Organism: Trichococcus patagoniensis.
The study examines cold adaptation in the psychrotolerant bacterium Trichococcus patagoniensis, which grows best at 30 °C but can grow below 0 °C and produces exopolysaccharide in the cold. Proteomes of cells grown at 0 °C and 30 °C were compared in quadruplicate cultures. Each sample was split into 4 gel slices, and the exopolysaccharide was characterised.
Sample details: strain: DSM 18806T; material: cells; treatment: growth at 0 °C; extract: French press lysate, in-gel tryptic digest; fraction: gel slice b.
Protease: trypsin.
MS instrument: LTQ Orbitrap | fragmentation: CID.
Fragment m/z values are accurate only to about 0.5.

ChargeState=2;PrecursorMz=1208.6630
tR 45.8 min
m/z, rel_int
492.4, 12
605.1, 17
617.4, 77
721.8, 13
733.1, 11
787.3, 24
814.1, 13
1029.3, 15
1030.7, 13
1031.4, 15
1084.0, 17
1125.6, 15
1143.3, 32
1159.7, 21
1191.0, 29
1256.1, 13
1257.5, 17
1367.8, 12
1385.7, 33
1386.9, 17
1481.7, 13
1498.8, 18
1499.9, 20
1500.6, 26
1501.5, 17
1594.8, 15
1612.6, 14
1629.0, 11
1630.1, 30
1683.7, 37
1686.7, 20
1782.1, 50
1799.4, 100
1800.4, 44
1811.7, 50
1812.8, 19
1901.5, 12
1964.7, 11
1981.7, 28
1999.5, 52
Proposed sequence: ISQYIQGQIQNNLEGITVELR
Confidence: 90%
Alternatives: -
Mods: none | Bond coverage: 13 of 20 | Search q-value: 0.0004 | Protein match: Peptide/nickel transport system substrate-binding protein/oligopeptide transport system substrate-binding protein (C8U37_10839, A0A2T5IKX0) | Residues: 404-424 | Residues the ladder does not order: I1-Y4, T17-R21
Labelled peaks: b4 (492.4); b5 (605.1); y5 (617.4); b6 (733.1); y7 (787.3); y14(2+) (814.1); y9 (1029.3); b9 (1031.4); y10 (1143.3); y11 (1257.5); y12 (1385.7); y13-NH3 (1481.7); y13 (1498.8); y13 13C (1499.9); b13 (1500.6); b13 13C (1501.5); b14-NH3 (1612.6); y15 (1683.7); b15 (1686.7); y16 (1811.7); y16 13C (1812.8); b18-H2O (1981.7)